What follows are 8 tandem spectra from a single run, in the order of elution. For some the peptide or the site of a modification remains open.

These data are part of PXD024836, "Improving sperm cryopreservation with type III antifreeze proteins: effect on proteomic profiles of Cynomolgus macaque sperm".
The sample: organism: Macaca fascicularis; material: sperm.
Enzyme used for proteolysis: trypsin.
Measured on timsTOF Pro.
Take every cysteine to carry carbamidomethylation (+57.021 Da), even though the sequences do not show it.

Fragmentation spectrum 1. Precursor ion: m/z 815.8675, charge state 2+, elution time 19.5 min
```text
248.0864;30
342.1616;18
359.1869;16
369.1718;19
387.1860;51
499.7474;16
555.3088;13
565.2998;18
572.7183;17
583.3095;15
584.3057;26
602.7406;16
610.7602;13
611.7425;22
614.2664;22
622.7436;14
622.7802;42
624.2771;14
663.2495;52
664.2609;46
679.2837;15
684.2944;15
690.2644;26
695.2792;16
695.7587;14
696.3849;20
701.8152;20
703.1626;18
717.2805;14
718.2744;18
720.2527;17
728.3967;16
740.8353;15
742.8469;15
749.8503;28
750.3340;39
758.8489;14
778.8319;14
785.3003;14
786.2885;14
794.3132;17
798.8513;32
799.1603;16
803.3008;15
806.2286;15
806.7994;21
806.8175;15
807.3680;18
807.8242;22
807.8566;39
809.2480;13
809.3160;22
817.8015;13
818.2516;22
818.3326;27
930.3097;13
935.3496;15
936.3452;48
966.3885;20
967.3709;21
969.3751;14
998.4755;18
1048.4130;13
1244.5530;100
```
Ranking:
#1 LDGTPVIKGDEEEDN (probable, 90%)
Bonds covered: 6 of 14
Fragment ions:
- 1244.5530: y11
- 387.1860: b4
- 622.7802: y11++
- 750.3340: y14-H2O++
- 248.0864: y2
- 749.8503: b14++
- 614.2664: y11-NH3++
- 696.3849: b7
- 701.8152: y13++
- 369.1718: b4-H2O
- 565.2998: b6-H2O
- 807.3680: prec-NH3++
- 359.1869: a4
- 935.3496: y8
- 583.3095: b6
- 740.8353: b14-H2O++
- 555.3088: a6

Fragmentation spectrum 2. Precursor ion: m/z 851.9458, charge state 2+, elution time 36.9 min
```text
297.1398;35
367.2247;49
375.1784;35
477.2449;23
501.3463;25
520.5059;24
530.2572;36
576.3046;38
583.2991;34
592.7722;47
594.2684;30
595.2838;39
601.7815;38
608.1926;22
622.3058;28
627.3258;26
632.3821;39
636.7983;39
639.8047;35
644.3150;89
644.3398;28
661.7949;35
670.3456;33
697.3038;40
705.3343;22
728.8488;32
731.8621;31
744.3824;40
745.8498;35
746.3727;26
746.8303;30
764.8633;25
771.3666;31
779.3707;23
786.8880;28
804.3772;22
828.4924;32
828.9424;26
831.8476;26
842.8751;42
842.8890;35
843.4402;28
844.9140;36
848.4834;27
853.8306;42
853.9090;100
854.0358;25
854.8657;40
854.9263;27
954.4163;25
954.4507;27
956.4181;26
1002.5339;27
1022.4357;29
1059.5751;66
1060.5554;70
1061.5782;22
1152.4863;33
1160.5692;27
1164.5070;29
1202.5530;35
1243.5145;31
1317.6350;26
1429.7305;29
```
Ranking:
#1 KLEASDPNAFELIQK (uncertain, 60%)
Fragment ions:
- 644.3150: b6
- 1059.5751: y9
- 592.7722: b11-H2O++
- 601.7815: b11++
- 1202.5530: b11
- 622.3058: y11-H2O++
- 843.4402: prec-NH3++
- 848.4834: y7
- 501.3463: y4
- 779.3707: y14-NH3++

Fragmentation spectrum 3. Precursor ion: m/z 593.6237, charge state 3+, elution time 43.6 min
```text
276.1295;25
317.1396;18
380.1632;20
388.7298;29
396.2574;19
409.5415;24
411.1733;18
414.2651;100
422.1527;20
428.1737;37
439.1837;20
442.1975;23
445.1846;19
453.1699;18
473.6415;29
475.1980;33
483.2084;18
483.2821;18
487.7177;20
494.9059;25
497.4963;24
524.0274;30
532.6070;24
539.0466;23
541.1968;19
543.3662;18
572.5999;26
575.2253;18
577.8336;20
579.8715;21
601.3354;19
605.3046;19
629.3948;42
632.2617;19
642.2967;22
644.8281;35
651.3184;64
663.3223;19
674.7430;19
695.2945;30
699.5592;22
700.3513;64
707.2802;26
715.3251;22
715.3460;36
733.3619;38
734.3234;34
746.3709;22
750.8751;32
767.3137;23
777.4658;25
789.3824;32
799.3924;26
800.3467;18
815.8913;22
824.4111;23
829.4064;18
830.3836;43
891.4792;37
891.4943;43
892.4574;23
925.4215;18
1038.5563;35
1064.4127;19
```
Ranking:
#1 NFTQSYFDFSKPGIK (probable, 90%)
Bonds covered: 6 of 14
Fragment ions:
- 414.2651: y4
- 700.3513: y12-NH3++
- 891.4943: y8
- 629.3948: y6
- 644.8281: y11++
- 1038.5563: y9
- 750.8751: y13-NH3++
- 388.7298: y7++
- 824.4111: y14-NH3++
- 396.2574: y4-H2O

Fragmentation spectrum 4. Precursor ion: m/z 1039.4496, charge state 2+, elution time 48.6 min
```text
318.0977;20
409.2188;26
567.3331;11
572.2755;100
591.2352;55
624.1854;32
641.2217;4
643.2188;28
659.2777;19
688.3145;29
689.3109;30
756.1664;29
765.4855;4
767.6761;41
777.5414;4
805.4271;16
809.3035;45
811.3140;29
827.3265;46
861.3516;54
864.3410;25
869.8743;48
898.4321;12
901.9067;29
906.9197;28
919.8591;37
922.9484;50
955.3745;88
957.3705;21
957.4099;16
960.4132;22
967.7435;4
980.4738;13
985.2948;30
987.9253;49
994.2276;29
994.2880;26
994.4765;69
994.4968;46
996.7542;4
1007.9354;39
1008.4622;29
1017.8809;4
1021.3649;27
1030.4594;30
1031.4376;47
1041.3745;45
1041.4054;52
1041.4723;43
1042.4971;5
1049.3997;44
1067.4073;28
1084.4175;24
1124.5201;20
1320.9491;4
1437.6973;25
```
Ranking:
#1 DYM(ox)NTSVQEPPLDYSFR (probable, 90%)
Bonds covered: 6 of 16
Fragment ions:
- 572.2755: y4
- 955.3745: b8
- 994.4968: y8
- 827.3265: b7
- 809.3035: b7-H2O
- 624.1854: b5-NH3
- 1030.4594: prec-H2O++
- 1067.4073: b9-NH3
- 409.2188: y3
- 1437.6973: y12
- 1084.4175: b9
- 641.2217: b5

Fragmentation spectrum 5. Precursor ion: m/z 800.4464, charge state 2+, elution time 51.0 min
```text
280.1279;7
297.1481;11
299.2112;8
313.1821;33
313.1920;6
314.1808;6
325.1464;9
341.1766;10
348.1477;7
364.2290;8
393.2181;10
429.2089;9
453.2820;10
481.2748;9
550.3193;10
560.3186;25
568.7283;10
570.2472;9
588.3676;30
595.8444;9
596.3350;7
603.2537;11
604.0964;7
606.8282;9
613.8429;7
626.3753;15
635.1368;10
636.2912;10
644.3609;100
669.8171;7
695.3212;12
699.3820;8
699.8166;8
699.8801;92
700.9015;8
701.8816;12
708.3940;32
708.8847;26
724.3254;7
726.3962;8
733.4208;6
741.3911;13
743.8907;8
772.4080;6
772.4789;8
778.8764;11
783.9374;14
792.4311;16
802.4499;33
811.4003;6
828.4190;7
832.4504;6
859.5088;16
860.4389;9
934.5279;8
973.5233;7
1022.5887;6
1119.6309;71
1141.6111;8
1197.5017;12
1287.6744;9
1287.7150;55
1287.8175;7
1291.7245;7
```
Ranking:
#1 LAQPAPYSAIKEAIK (secure, 99%)
Bonds covered: 8 of 14
Fragment ions:
- 644.3609: y12++
- 699.8801: y13-NH3++
- 1119.6309: y10
- 1287.7150: y12
- 708.3940: y13++
- 588.3676: y5
- 560.3186: y10++
- 859.5088: y8
- 741.3911: b7
- 393.2181: b4-NH3
- 453.2820: a5
- 595.8444: y11++
- 481.2748: b5
- 429.2089: int PAPY
- 699.3820: y13-H2O++
- 772.4789: y7
- 828.4190: b8
- 1022.5887: y9
- 313.1920: b3
- 811.4003: b8-NH3

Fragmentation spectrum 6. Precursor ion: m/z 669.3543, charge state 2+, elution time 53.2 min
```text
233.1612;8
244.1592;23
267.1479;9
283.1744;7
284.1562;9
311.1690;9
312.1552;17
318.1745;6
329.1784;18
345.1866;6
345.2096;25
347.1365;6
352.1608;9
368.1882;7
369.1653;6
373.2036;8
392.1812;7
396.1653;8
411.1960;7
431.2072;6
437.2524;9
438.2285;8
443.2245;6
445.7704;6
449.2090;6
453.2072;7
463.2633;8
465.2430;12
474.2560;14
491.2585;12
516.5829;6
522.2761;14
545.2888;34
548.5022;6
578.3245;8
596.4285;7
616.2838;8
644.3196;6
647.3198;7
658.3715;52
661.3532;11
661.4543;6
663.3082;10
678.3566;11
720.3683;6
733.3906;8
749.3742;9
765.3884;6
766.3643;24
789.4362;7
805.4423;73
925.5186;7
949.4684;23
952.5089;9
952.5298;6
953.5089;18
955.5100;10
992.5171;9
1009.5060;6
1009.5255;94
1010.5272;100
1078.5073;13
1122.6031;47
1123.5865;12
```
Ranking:
#1 NTLGFFIAETPK (secure, 99%)
Bonds covered: 9 of 11
Fragment ions:
- 1010.5272: y9 13C
- 1009.5255: y9
- 805.4423: y7
- 658.3715: y6
- 1122.6031: y10
- 545.2888: y5
- 345.2096: y3
- 244.1592: y2
- 329.1784: b3
- 312.1552: b3-NH3
- 474.2560: y4
- 465.2430: int LGFF
- 663.3082: b6-NH3
- 311.1690: b3-H2O
- 352.1608: int GFF
- 952.5089: y8
- 368.1882: b4-H2O

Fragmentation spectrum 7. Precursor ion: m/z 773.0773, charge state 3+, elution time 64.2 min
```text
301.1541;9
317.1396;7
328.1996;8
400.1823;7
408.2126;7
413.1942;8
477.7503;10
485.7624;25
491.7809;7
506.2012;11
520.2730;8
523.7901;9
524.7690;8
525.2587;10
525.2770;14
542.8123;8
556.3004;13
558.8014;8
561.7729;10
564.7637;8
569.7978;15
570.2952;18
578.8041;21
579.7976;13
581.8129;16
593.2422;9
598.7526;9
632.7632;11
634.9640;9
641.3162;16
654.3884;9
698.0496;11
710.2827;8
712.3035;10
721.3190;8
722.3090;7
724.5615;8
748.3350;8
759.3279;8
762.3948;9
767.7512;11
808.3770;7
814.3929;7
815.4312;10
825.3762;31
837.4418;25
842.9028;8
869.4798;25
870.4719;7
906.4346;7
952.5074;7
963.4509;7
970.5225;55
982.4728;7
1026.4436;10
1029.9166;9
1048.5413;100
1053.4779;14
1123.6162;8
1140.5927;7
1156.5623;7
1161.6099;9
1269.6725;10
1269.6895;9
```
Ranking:
#1 RTPVLSSQTWLPNPVVYMTK (probable, 90%)
Bonds covered: 7 of 19
Fragment ions:
- 1048.5413: y9
- 970.5225: b9
- 869.4798: b8
- 837.4418: y7
- 485.7624: b9++
- 578.8041: b10++
- 570.2952: b10-NH3++
- 641.3162: y5
- 569.7978: b10-H2O++
- 1269.6895: b11
- 1161.6099: y10
- 654.3884: b6
- 524.7690: y9++
- 952.5074: b9-H2O

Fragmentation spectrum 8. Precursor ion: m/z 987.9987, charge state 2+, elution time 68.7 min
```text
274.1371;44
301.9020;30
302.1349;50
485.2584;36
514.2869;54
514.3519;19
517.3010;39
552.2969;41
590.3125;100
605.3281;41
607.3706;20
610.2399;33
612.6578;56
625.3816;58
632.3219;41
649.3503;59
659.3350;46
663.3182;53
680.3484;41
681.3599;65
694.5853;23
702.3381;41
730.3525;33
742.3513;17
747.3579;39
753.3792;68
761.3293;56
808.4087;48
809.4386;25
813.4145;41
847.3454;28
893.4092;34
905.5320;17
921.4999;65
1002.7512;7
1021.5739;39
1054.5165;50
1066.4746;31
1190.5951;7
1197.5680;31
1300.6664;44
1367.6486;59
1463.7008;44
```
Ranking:
#1 IVDSVYYDVLQQYELK (probable, 90%)
Bonds covered: 5 of 15
Fragment ions:
- 921.4999: y7
- 514.2869: b5
- 663.3182: y5-NH3
- 1054.5165: b9
- 808.4087: y6
- 659.3350: b6-H2O
- 552.2969: y4
- 680.3484: y5